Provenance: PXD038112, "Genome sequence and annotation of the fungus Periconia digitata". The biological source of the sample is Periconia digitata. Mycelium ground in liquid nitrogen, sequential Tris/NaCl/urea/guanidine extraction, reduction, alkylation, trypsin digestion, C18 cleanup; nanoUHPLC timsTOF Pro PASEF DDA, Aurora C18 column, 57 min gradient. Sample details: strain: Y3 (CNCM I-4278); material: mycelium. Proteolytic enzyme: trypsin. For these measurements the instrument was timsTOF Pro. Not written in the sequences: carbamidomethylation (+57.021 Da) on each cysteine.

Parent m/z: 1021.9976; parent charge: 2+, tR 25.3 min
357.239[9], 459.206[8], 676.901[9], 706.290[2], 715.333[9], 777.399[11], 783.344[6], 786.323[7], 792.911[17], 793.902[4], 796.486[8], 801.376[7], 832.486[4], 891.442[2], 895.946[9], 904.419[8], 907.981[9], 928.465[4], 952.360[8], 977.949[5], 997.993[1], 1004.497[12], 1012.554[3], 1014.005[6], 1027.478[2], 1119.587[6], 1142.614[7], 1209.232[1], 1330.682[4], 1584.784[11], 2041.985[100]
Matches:
1. TEVEPSASTEESPQITPLK (confidence 60%)
2. another sequence or form (confidence 40%)
Fragment annotation: 459.206 = b4+; 783.344 = b8-H2O+; 792.911 = y15++; 796.486 = y7+; 801.376 = b8+; 1012.554 = y9+; 1584.784 = y15+